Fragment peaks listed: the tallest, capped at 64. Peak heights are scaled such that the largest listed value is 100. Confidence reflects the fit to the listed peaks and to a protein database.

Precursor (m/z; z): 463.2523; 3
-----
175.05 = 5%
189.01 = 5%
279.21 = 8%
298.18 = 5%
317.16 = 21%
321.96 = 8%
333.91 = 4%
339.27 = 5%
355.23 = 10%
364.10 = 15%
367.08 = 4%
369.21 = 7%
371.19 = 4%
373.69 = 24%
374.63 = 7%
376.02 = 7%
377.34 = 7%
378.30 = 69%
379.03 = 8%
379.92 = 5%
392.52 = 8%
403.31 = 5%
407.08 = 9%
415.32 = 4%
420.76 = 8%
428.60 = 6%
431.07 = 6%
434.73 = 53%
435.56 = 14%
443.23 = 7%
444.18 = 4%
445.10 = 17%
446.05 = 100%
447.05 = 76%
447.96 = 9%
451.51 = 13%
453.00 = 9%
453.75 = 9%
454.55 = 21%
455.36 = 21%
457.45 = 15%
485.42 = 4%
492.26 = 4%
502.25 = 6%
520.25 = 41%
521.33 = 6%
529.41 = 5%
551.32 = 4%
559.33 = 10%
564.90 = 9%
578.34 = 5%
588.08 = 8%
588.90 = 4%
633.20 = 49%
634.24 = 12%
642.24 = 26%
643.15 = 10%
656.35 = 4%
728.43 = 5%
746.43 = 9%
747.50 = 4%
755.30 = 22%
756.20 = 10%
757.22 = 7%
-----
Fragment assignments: 520.25 -> y4, 633.20 -> y5, 746.43 -> y6, 373.69 -> y6^2, 189.01 -> b2, 642.24 -> b6, 755.30 -> b7, 378.30 -> b7^2, 434.73 -> b8^2, 492.26 -> b9^2, 317.16 -> a3 or y5^2, 457.45 -> prec-18^3, 521.33 -> y4+i, 634.24 -> y5+i, 643.15 -> b6+i, 747.50 -> y6+i, 756.20 -> b7+i
Possible sequences:
  STRPSLLLDEEK - 99%
PTMs: none | Chemical formula: C59H102N16O22 | Precursor mass error: -0.3 ppm | Explained intensity: 42% | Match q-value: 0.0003 | Neutral mass: 1386.735 Da | Residues the ladder does not order: S1-T2, R3-L6, E10-K12

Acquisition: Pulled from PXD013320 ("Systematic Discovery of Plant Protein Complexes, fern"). Taxonomy: Ceratopteris richardii. The sample: run type: fraction series; material: frond extract; extract: native extract, size exclusion chromatography. For digestion, trypsin was used. Acquired on Orbitrap Fusion. Low-resolution MS/MS; allow 0.5 m/z on fragment masses.